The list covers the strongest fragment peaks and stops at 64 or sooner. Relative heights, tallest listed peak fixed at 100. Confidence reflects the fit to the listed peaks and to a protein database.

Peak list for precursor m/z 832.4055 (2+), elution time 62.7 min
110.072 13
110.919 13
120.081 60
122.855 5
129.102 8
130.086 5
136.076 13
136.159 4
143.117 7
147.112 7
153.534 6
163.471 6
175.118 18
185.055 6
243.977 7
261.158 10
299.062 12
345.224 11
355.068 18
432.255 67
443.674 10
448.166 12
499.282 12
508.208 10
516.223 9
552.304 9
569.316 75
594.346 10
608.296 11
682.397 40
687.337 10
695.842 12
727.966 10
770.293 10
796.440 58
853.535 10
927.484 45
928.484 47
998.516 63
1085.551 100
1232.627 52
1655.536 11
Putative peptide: C(cam)IGTFSAMNLHSGLR
ID confidence: confident
Calculated mass: 1662.7970 Da
Mass error: -0.4 ppm
Order not shown by the fragments: C1-I2, G3-T4, G13-L14
Assignments:
110.072 13 Imm-H
110.919 13 n/a
120.081 60 Imm-F
122.855 5 n/a
129.102 8 n/a
130.086 5 n/a
136.076 13 n/a
136.159 4 n/a
143.117 7 n/a
147.112 7 n/a
153.534 6 n/a
163.471 6 n/a
175.118 18 y1
185.055 6 n/a
243.977 7 n/a
261.158 10 n/a
299.062 12 n/a
345.224 11 y3
355.068 18 n/a
432.255 67 y4
443.674 10 n/a
448.166 12 n/a
499.282 12 n/a
508.208 10 n/a
516.223 9 n/a
552.304 9 n/a
569.316 75 y5
594.346 10 n/a
608.296 11 y11-NH3++
682.397 40 y6
687.337 10 y13-NH3++
695.842 12 y13++
727.966 10 n/a
770.293 10 n/a
796.440 58 y7
853.535 10 n/a
927.484 45 y8
928.484 47 y8 13C
998.516 63 y9
1085.551 100 y10
1232.627 52 y11
1655.536 11 n/a

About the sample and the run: Species of origin: Homo sapiens. The spectra were recorded with HCD fragmentation.